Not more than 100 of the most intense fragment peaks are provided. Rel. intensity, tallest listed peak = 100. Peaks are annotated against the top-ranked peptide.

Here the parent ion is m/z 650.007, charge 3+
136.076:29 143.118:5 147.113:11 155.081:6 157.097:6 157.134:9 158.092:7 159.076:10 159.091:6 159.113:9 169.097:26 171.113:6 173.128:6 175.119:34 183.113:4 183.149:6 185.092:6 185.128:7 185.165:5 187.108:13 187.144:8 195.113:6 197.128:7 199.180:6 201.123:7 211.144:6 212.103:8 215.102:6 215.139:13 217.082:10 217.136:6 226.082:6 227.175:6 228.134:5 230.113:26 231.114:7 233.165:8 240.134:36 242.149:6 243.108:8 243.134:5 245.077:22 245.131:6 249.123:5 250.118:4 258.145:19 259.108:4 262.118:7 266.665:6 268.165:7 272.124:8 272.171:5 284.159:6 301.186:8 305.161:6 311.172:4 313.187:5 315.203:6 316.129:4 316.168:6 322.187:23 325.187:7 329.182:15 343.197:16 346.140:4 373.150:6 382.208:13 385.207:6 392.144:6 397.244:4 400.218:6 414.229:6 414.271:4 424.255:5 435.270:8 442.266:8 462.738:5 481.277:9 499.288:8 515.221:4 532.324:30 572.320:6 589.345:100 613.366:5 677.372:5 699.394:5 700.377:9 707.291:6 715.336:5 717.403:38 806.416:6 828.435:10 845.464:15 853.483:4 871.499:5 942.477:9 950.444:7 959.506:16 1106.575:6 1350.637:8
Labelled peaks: [(175.119, "y1 +R"), (322.187, "y2 +F"), (435.270, "y3 +L"), (532.324, "y4 +P"), (266.665, "y4 2+"), (589.345, "y5 +G"), (717.403, "y6 +Q"), (845.464, "y7 +Q"), (959.506, "y8 +N"), (1106.575, "y9 +F"), (1350.637, "y11 +DE"), (187.108, "b2 +VS"), (258.145, "b3 +A"), (329.182, "b4 +A"), (442.266, "b5 +L"), (499.288, "b6 +G"), (158.092, "y1-NH3"), (305.161, "y2-NH3"), (572.320, "y5-NH3"), (700.377, "y6-NH3"), (828.435, "y7-NH3"), (942.477, "y8-NH3"), (169.097, "b2-H2O"), (240.134, "b3-H2O"), (311.172, "b4-H2O"), (424.255, "b5-H2O"), (481.277, "b6-H2O"), (159.113, "a2"), (301.186, "a4"), (414.271, "a5"), (143.118, "internal LG-CO"), (155.081, "internal GP"), (157.097, "internal GV"), (157.134, "internal AL-CO"), (159.076, "internal SA"), (171.113, "internal LG"), (183.149, "internal PL-CO"), (185.128, "internal AL"), (211.144, "internal PL"), (212.103, "internal SAA-H2O"), (215.102, "internal VD"), (217.082, "internal DE-CO"), (230.113, "internal SAA"), (242.149, "internal ALG"), (243.108, "internal NQ"), (245.077, "internal DE"), (262.118, "internal FN"), (268.165, "internal GPL"), (272.124, "internal GVD"), (313.187, "internal AALG"), (343.197, "internal SAAL"), (385.207, "internal LGVD"), (392.144, "internal DEF")]
Sequence: VSAALGVDEFNQQGPLFR
How sure: high, 99%
Modified residues: none; Matched intensity: 70%; Cleavages seen: 15 of 17; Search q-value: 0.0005; Precursor neutral mass: 1946.999 Da; Stretches of unproven order: V1-S2, D8-E9

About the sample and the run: The protease used was trypsin. Precursors were fragmented using HCD; instrument: Q Exactive.